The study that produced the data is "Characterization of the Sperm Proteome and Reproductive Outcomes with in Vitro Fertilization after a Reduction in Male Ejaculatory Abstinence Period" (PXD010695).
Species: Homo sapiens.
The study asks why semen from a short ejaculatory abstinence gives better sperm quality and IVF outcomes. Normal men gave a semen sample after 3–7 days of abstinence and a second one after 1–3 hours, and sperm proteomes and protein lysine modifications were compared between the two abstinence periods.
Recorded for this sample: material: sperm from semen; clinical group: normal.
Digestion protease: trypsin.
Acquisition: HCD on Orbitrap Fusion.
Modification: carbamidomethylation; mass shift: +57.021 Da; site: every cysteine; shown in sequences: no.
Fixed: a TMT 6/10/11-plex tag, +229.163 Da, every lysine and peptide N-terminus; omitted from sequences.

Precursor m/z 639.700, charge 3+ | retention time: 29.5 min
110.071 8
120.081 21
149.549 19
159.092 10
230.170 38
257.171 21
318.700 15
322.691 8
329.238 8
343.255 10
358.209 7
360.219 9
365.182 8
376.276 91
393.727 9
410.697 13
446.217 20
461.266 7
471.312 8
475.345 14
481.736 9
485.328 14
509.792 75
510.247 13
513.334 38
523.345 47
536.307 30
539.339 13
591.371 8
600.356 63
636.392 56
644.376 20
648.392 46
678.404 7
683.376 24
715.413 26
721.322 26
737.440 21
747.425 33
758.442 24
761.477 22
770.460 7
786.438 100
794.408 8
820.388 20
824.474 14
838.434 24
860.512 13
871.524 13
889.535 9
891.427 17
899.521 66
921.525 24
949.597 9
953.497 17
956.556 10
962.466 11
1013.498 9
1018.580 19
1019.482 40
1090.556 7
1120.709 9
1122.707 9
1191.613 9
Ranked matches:
1. IQEWIPPSTPYK | very high, 99%
Calculated mass: 1916.0813 Da
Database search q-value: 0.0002
Protein match: NADH dehydrogenase [ubiquinone] 1 alpha subcomplex subunit 12 (NDUFA12, Q9UI09)
Residues: 134-145
Organism: Homo sapiens
Neutral mass: 1916.078 Da
Order not fixed by the main ion series: none
Annotated peaks:
110.071 8 ?
120.081 21 ?
149.549 19 ?
159.092 10 immonium W
230.170 38 whole tag
257.171 21 ?
318.700 15 y3++
322.691 8 ?
329.238 8 ?
343.255 10 b1
358.209 7 ?
360.219 9 y4-H2O++
365.182 8 ?
376.276 91 y1
393.727 9 ?
410.697 13 ?
446.217 20 ?
461.266 7 y6++
471.312 8 b2
475.345 14 ?
481.736 9 ?
485.328 14 ?
509.792 75 y7++
510.247 13 ?
513.334 38 ?
523.345 47 ?
536.307 30 ?
539.339 13 y2
591.371 8 ?
600.356 63 b3
636.392 56 y3
644.376 20 ?
648.392 46 ?
678.404 7 ?
683.376 24 ?
715.413 26 ?
721.322 26 ?
737.440 21 y4
747.425 33 ?
758.442 24 a4
761.477 22 ?
770.460 7 ?
786.438 100 b4
794.408 8 ?
820.388 20 ?
824.474 14 y5
838.434 24 ?
860.512 13 ?
871.524 13 a5
889.535 9 ?
891.427 17 ?
899.521 66 b5
921.525 24 y6
949.597 9 ?
953.497 17 ?
956.556 10 ?
962.466 11 ?
1013.498 9 ?
1018.580 19 y7
1019.482 40 ?
1090.556 7 ?
1120.709 9 ?
1122.707 9 ?
1191.613 9 ?